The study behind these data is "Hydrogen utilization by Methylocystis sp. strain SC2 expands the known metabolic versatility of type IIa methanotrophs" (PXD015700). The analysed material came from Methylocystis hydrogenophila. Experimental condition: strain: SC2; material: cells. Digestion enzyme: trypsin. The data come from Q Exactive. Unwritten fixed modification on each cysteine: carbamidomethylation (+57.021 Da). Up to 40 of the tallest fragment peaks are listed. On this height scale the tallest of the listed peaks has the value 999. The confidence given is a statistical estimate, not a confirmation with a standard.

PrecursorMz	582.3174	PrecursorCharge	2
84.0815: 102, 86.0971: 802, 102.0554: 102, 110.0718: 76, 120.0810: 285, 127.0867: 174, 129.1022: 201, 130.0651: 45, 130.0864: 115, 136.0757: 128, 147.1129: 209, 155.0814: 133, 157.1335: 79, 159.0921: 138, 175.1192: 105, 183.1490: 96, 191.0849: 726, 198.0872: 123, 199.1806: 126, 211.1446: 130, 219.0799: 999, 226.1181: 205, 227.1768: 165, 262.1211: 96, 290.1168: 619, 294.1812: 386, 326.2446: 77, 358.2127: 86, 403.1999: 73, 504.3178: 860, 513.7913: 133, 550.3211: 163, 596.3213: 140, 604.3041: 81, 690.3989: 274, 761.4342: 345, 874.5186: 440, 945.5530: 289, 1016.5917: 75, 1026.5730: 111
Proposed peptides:
* M[Oxidation]AALAWPIFK (0.99)
Mods: oxidation on M1
Molecular formula: C57H86N12O12S
Bond coverage: 8 of 9
Precursor neutral mass: 1162.620 Da
Stretches of unproven order: P7-I8
Assignments: b2 = 219.08; y4 = 504.32; immonium L/I = 86.10; a2 = 191.08; b3 = 290.12; y7 = 874.52; y2 = 294.18; y6 = 761.43; y8 = 945.55; immonium F = 120.08; y5 = 690.40; y1 = 147.11; b3-CH4SO = 226.12; y1-H2O = 129.10; parent-CH4SO++ = 550.32; b6-CH4SO = 596.32; immonium W = 159.09; b2-CH4SO = 155.08; int PI = 211.14; y1-NH3 = 130.09; immonium K-NH3 = 84.08; a3 = 262.12; int PI-CO = 183.15; int PIF = 358.21; y9 = 1016.59; b4 = 403.20